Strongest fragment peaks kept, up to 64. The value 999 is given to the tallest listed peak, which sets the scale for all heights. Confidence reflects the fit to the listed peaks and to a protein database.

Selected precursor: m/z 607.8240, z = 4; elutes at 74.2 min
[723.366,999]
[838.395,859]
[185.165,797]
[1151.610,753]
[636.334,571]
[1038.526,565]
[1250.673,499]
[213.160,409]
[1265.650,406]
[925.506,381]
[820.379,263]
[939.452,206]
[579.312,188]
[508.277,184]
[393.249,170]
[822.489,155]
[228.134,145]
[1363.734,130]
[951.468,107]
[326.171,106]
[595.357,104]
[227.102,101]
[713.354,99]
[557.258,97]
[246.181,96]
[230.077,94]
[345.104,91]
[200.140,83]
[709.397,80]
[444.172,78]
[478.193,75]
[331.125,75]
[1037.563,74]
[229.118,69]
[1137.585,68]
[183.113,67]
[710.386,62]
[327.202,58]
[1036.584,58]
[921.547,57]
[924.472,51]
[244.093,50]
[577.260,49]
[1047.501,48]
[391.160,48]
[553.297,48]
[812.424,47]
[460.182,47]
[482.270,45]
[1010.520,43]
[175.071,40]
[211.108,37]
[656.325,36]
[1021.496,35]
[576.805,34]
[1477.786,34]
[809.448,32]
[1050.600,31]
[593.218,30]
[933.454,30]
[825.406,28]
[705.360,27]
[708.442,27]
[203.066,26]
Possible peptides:
1. IVNDDVLRPEVLNLDSGADFVK, probability 99%
Formula: C107H174N28O36
Theoretical neutral mass: 2427.2646 Da
Mass error: +1.0 ppm
Explained intensity: 74%
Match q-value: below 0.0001
Taxon: Sordaria macrospora
Observed mass: 2427.267 Da
Residues the ladder does not order: I1-V2, L7-R8, P9-E10, L12-N13, V21-K22
Fragment assignments:
[723.366,999] <y7+>
[838.395,859] <y8+>
[185.165,797] <a2+>
[1151.610,753] <b10+>
[636.334,571] <y6+>
[1038.526,565] <?>
[1250.673,499] <b11+>
[213.160,409] <b2+>
[1265.650,406] <?>
[925.506,381] <b8+>
[820.379,263] <y8-H2O+>
[939.452,206] <?>
[579.312,188] <y5+>
[508.277,184] <y4+>
[393.249,170] <y3+>
[822.489,155] <?>
[228.134,145] <int LN>
[1363.734,130] <?>
[951.468,107] <y9+>
[326.171,106] <int PEV>
[595.357,104] <?>
[227.102,101] <int PE>
[713.354,99] <?>
[557.258,97] <b5+>
[246.181,96] <y2+>
[230.077,94] <int ND>
[345.104,91] <int NDD>
[200.140,83] <int LN-CO>
[709.397,80] <?>
[444.172,78] <int VNDD>
[478.193,75] <?>
[331.125,75] <int DSGA>
[1037.563,74] <?>
[229.118,69] <int EV>
[1137.585,68] <?>
[183.113,67] <?>
[710.386,62] <?>
[327.202,58] <b3+>
[1036.584,58] <?>
[921.547,57] <?>
[924.472,51] <?>
[244.093,50] <int GAD>
[577.260,49] <?>
[1047.501,48] <y10-H2O+>
[391.160,48] <int GADF>
[553.297,48] <int PEVLN>
[812.424,47] <?>
[460.182,47] <?>
[482.270,45] <int RPEV>
[1010.520,43] <?>
[175.071,40] <int DS-CO>
[211.108,37] <int EV-H2O>
[656.325,36] <b6+>
[1021.496,35] <?>
[576.805,34] <?>
[1477.786,34] <b13+>
[809.448,32] <?>
[1050.600,31] <?>
[593.218,30] <?>
[933.454,30] <?>
[825.406,28] <?>
[705.360,27] <y7-H2O+>
[708.442,27] <?>
[203.066,26] <int DS>

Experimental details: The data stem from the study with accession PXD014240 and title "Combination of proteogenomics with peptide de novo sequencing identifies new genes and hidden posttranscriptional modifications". The sample was sourced from Sordaria macrospora. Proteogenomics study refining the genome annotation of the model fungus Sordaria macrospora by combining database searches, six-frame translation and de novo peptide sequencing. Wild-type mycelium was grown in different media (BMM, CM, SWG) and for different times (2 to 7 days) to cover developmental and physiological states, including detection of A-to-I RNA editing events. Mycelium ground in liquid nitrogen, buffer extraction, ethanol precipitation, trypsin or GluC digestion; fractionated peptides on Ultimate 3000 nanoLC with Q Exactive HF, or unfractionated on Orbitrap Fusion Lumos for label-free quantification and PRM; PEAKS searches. Experimental condition: strain: R19027 (wild type); genotype: wild type; genome: PRJNA391581; material: mycelium; time: 7 days; medium: BMM liquid medium; method: trypsin digestion, pH 8. Digestion: trypsin.